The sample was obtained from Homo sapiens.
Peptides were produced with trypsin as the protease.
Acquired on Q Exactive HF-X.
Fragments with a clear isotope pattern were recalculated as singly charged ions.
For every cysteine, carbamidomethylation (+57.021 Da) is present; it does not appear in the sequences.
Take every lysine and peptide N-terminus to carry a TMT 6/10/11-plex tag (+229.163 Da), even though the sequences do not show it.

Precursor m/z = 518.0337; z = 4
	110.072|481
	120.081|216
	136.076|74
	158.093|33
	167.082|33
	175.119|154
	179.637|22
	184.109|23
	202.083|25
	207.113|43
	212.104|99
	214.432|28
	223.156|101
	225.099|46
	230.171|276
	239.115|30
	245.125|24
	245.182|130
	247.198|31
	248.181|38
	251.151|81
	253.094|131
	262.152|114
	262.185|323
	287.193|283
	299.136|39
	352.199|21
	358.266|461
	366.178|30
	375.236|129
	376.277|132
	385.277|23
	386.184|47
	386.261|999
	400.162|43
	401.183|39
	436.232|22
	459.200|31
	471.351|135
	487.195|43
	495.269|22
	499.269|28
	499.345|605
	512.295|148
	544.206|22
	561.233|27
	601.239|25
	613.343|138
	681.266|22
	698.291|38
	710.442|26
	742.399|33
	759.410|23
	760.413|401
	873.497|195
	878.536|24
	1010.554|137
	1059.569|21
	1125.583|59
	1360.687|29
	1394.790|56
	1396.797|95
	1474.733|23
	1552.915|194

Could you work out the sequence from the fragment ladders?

The precursor, m/z 518.0337 with charge state 4+, has neutral mass 2068.106 Da.

y ions: C-terminus first, starting mass water plus a proton (19.018):
y1 175.119: +156.101 = R
y2 262.152: +87.033 = S
y3 375.236: +113.084 = L/I
y4 512.295: +137.059 = H
y5 613.343: +101.048 = T
y6 760.413: +147.070 = F
y7 873.497: +113.084 = L/I
y8 1010.554: +137.057 = H
y9 1125.583: +115.029 = D
Spacing between the final y ion and MH+: 943.53 = unidentified residues

b series, read from the N-terminus, starting from a proton (1.007):
b1 287.193: +286.186 = G with the terminal +229.16
b2 386.261: +99.068 = V
b3 499.345: +113.084 = L/I
b5 710.442: +211.097 = maybe N + P; order not shown
b? 1059.569: +349.127 = maybe W + Y; order not shown

The complement of y 1125.583 lies 234.10 from b 710.442: maybe A + Y, or F + S, or H + P; order not shown

These singly charged ions give only part of the sequence: GVL[211.097][234.10]DHLFTHLSR. Any L could be I.

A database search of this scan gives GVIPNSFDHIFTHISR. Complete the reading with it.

The gap of 211.097 is PN, calculated 211.096.
The gap of 234.10 is SF, calculated 234.100.
The whole peptide comes to 2068.106 Da, against 2068.106 measured.

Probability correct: 99%
Ions assigned:
110.072,imm. H
120.081,imm. F
158.093,y1-NH3
175.119,y1
184.109,internal PN-CO
202.083,internal NS
212.104,internal PN
223.156,internal HI-CO
225.099,internal DH-CO
230.171,whole tag
239.115,internal TH
245.125,y2-NH3
251.151,internal HI
253.094,internal DH
262.152,y2
287.193,b1
299.136,internal PNS
352.199,internal THI
358.266,a2
366.178,internal DHI
375.236,y3
386.184,internal FTH
386.261,b2
400.162,internal FDH
471.351,a3
487.195,internal SFDH
495.269,y4-NH3
499.269,internal HIFT
499.345,b3
512.295,y4
561.233,internal PNSFD
613.343,y5
698.291,internal PNSFDH
710.442,b5
742.399,y6-H2O
760.413,y6
873.497,y7
1010.554,y8
1059.569,b8
1125.583,y9